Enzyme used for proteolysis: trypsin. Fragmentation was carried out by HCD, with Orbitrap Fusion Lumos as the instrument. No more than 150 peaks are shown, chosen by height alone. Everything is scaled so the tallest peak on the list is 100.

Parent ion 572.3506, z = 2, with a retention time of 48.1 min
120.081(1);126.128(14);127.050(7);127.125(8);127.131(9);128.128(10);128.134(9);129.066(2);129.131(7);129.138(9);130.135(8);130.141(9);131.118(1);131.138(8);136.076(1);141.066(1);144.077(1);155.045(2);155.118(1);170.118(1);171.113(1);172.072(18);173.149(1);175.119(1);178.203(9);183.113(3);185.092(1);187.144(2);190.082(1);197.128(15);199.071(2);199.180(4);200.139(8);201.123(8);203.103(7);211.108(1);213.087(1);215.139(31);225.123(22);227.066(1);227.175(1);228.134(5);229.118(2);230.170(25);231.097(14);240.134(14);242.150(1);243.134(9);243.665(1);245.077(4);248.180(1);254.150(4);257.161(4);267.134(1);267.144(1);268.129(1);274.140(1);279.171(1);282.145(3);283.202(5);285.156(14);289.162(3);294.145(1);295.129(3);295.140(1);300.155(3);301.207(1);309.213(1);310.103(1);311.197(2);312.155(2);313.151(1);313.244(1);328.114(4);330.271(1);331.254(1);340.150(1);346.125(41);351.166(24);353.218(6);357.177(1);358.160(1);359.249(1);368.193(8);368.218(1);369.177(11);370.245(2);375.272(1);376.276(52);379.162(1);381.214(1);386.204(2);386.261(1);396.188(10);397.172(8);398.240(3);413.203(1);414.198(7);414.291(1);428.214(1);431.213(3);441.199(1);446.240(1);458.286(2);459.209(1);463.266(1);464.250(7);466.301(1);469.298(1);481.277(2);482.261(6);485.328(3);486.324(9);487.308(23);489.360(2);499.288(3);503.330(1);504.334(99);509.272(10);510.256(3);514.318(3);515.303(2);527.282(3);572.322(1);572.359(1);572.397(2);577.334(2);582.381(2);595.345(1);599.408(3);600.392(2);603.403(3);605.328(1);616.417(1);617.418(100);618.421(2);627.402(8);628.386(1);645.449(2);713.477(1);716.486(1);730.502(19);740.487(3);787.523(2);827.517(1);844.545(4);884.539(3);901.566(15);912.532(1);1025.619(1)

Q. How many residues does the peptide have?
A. 8 residues long.

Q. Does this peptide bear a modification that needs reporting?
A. Yes; a TMT 6/10/11-plex tag on K8.

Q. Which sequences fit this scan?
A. ELGNIIQK[+229.1629] (confident)

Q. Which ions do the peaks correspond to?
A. 376.276 -> y1, 504.334 -> y2, 617.418 -> y3, 730.502 -> y4, 844.545 -> y5, 901.566 -> y6, 243.134 -> b2, 300.155 -> b3, 414.198 -> b4, 527.282 -> b5, 359.249 -> y1-NH3, 486.324 -> y2-H2O, 487.308 -> y2-NH3, 599.408 -> y3-H2O, 600.392 -> y3-NH3, 713.477 -> y4-NH3, 827.517 -> y5-NH3, 884.539 -> y6-NH3, 225.123 -> b2-H2O, 282.145 -> b3-H2O, 396.188 -> b4-H2O, 397.172 -> b4-NH3, 509.272 -> b5-H2O, 510.256 -> b5-NH3, 215.139 -> a2, 386.204 -> a4, 499.288 -> a5, 144.077 -> internal GN-CO, 171.113 -> internal LG, 172.072 -> internal GN, 199.180 -> internal II-CO, 200.139 -> internal NI-CO, 227.175 -> internal II, 228.134 -> internal NI, 242.150 -> internal IQ, 285.156 -> internal LGN, 398.240 -> internal LGNI, 230.170 -> intact tag, 126.128 -> reporter ion, 127.125 -> reporter ion, 127.131 -> reporter ion, 128.128 -> reporter ion, 128.134 -> reporter ion, 129.131 -> reporter ion, 129.138 -> reporter ion, 130.135 -> reporter ion, 130.141 -> reporter ion, 131.138 -> reporter ion, 618.421 -> y3 13C